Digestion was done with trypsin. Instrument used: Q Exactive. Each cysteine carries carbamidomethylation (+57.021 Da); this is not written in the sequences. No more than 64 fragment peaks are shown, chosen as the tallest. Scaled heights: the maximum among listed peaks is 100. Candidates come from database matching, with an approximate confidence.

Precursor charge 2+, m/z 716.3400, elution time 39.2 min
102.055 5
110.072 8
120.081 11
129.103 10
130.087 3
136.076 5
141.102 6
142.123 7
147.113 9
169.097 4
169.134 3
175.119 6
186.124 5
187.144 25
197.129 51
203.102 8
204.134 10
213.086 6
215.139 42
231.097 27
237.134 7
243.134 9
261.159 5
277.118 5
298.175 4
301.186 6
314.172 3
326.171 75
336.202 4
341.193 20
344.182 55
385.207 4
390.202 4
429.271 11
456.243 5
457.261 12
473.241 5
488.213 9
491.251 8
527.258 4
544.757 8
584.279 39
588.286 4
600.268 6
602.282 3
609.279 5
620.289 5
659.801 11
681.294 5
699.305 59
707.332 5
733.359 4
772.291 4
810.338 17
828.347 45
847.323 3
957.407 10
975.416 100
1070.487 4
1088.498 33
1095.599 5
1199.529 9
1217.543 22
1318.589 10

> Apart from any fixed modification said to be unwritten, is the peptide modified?
The answer is no.

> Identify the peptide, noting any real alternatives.
ITEIFEDGGEHGK
Estimated probability: 99%
Other candidates: none

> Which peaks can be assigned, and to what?
975.42: y9, 326.17: b3-H2O, 699.31: y7, 344.18: b3, 197.13: b2-H2O, 828.35: y8, 215.14: b2, 584.28: y6, 1088.50: y10, 231.10: int TE, 187.14: a2, 1217.54: y11, 341.19: y3, 810.34: y8-H2O, 457.26: b4, 659.80: y12^2, 429.27: a4, 120.08: Imm-F, 1318.59: y12, 204.13: y2, 957.41: y9-H2O, 129.10: y1-H2O, 243.13: int EI, 488.21: y9^2, 1199.53: y11-H2O, 147.11: y1, 491.25: int TEIF, 544.76: y10^2, 110.07: Imm-H, 203.10: int TE-CO, 600.27: y11-H2O^2, 213.09: int TE-H2O, 261.16: int IF, 609.28: y11^2, 102.06: Imm-E, 277.12: int FE, 707.33: precursor-H2O^2, 681.29: y7-H2O, 186.12: y2-H2O, 1070.49: y10-H2O, 390.20: int EIF, 527.26: y5, 130.09: y1-NH3

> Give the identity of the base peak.
That's y9 at m/z 975.416, in other words the last 9 residues (FEDGGEHGK), charge 1+.

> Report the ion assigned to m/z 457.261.
mz=457.261; ion=b4; description=the first 4 residues (ITEI), charge 1+

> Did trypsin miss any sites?
It has none.